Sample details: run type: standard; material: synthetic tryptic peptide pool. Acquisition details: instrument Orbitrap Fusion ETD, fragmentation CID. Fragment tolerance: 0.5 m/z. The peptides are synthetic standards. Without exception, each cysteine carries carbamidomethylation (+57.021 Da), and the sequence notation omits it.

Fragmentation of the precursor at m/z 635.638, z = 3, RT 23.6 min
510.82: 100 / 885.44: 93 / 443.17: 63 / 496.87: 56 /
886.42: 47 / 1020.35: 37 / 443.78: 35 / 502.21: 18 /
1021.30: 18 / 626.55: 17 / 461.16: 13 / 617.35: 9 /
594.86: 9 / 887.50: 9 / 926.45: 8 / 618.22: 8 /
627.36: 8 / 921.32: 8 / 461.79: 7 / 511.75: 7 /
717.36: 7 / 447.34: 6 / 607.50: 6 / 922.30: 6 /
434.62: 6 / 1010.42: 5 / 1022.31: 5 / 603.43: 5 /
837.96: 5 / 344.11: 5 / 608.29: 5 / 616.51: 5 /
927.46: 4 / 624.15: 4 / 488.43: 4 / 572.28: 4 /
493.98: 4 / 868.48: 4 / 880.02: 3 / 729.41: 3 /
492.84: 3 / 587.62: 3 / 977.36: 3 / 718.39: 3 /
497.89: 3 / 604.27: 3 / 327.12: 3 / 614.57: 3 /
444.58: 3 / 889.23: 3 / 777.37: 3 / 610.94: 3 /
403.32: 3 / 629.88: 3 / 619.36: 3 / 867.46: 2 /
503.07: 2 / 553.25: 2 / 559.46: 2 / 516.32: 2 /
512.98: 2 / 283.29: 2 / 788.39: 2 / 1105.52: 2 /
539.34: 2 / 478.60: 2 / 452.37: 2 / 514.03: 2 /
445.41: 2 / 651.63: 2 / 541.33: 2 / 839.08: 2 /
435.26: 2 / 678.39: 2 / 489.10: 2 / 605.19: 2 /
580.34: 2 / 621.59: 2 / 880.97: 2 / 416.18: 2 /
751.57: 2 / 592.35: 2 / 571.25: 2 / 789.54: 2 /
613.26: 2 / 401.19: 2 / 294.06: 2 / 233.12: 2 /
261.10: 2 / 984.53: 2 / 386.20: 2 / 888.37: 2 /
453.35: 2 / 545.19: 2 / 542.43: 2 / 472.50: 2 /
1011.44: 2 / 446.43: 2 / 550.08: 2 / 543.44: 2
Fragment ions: [(403.32, "y3 +QQK"), (516.32, "y4 +L"), (603.43, "y5 +S"), (717.36, "y6 +N"), (788.39, "y7 +A"), (885.44, "y8 +P"), (443.17, "y8²⁺"), (492.84, "y9²⁺ +V"), (837.96, "y14²⁺"), (921.32, "b7"), (1020.35, "b8 +V"), (510.82, "b8²⁺"), (594.86, "b10²⁺ +PA"), (880.02, "b15²⁺"), (461.16, "b7²⁺ or y12-H2O³⁺"), (718.39, "y6 iso1"), (886.42, "y8 iso1"), (922.30, "b7 iso1"), (1021.30, "b8 iso1")]
Suggested sequence: MVEM[+15.9949]HNYVPANSLQQK
Match probability: 95%